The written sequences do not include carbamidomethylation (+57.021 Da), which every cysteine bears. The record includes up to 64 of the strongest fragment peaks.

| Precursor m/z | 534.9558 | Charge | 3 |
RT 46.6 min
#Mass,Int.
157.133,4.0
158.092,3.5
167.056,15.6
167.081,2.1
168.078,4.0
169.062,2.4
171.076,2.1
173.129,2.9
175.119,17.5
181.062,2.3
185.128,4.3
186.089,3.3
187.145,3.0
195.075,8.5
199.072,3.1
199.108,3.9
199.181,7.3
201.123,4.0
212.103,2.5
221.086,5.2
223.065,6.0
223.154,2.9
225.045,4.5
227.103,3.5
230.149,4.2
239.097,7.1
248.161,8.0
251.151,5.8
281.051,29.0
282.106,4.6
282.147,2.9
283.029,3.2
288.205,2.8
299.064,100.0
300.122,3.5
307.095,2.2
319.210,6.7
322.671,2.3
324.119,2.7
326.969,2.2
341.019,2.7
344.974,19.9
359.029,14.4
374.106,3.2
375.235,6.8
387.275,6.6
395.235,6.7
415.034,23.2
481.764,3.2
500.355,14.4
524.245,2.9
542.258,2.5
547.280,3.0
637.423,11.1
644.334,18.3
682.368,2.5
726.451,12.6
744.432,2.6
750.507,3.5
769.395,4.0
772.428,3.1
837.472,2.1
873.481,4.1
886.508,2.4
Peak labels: 175.119 = y1, 375.235 = y3, 547.280 = y5, 644.334 = y6, 322.671 = y6 2+, 772.428 = y7, 873.481 = y8, 158.092 = y1-NH3, 199.181 = a2
Best hit: LLQM(ox)DLTKPGDISR
Confidence: 90%
Molecular formula: C68H119N19O23S
Explained intensity: 14%
Protein: 11-beta-hydroxysteroid dehydrogenase type 2 (HSD11B2, P80365)
Location: 134-147
Protein's organism: Homo sapiens
Precursor neutral mass: 1601.846 Da

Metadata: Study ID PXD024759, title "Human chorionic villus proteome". Species of origin: Homo sapiens. Sample conditions: material: chorionic villus. The proteins were cleaved with trypsin. MS instrument: Q Exactive.